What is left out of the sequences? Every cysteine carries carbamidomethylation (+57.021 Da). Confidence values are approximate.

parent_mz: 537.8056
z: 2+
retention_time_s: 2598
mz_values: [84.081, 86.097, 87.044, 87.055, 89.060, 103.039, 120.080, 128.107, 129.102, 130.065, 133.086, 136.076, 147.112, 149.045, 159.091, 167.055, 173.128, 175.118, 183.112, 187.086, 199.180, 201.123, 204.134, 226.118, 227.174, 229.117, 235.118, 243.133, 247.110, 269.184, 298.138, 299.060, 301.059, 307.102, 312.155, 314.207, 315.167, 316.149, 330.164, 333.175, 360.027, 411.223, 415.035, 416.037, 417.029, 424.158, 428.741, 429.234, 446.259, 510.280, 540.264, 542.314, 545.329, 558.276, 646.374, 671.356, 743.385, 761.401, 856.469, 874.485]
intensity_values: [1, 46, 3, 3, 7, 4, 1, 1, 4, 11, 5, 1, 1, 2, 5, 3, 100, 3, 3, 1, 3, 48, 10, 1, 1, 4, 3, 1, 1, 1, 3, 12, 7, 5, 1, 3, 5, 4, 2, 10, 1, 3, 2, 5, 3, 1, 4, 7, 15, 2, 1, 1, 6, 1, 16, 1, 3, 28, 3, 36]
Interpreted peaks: 147.112 [y1 +K] | 204.134 [y2 +G] | 333.175 [y3 +E] | 446.259 [y4 +L] | 545.329 [y5 +V] | 646.374 [y6 +T] | 761.401 [y7 +D] | 874.485 [y8 +L] | 201.123 [b2 +SL] | 314.207 [b3 +L] | 429.234 [b4 +D] | 129.102 [y1-18] | 315.167 [y3-18] | 316.149 [y3-17] | 743.385 [y7-18] | 856.469 [y8-18] | 428.741 [y8-18^2+] | 183.112 [b2-18] | 411.223 [b4-18] | 173.128 [a2] | 199.180 [internal-LL-28] | 227.174 [internal-LL] | 229.117 [internal-LD] | 243.133 [internal-LE] | 312.155 [internal-LDT-18] | 330.164 [internal-LDT] | 84.081 [Imm-K-17] | 86.097 [Imm-L/I]
Proposed peptide: SLLDTVLEGK 99%
Calculated monoisotopic mass: 1073.5968 Da
Mass error: -0.2 ppm
Protein: Uncharacterized protein (NEZAVI_LOCUS5994, A0A9P0MLB3)
Organism: Nezara viridula
Residues whose order the peaks leave open: S1-L2

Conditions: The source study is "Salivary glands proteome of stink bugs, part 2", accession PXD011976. Sample from Nezara viridula. Digestion was done with trypsin. The instrument in this experiment was Q Exactive Plus.